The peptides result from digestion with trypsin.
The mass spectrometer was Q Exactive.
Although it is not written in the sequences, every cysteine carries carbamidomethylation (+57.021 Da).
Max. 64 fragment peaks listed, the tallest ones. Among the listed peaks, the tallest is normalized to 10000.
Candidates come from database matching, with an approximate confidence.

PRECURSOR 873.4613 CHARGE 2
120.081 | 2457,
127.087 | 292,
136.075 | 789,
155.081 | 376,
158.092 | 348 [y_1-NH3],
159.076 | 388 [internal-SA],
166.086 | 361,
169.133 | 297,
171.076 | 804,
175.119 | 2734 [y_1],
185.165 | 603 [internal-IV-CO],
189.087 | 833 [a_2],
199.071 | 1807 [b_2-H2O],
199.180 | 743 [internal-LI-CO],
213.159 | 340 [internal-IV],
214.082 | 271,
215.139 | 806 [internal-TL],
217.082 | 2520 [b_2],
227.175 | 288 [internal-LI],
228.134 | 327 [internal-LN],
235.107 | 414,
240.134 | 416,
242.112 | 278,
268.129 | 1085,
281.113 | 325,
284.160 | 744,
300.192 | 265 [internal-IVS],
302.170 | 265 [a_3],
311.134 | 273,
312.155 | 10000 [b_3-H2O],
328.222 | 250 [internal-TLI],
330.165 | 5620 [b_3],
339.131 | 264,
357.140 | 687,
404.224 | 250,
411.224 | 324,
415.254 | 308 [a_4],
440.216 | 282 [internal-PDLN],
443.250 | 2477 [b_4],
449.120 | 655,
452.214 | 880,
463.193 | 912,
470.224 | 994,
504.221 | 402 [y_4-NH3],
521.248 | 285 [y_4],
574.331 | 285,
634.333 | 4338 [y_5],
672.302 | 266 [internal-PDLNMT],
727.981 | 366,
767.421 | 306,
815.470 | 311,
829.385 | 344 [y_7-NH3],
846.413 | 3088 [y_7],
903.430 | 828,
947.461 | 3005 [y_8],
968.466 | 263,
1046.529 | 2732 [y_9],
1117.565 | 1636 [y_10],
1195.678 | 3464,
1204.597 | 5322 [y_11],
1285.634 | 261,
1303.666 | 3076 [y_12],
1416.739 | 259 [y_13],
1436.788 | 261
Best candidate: DTLIVSAVTPDLNMTR (confidence 0.99)
Chemical formula: C74H128N20O26S
Calculated monoisotopic mass: 1744.9029 Da
Precursor mass error: +2.9 ppm
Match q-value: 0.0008
Observed mass: 1744.908 Da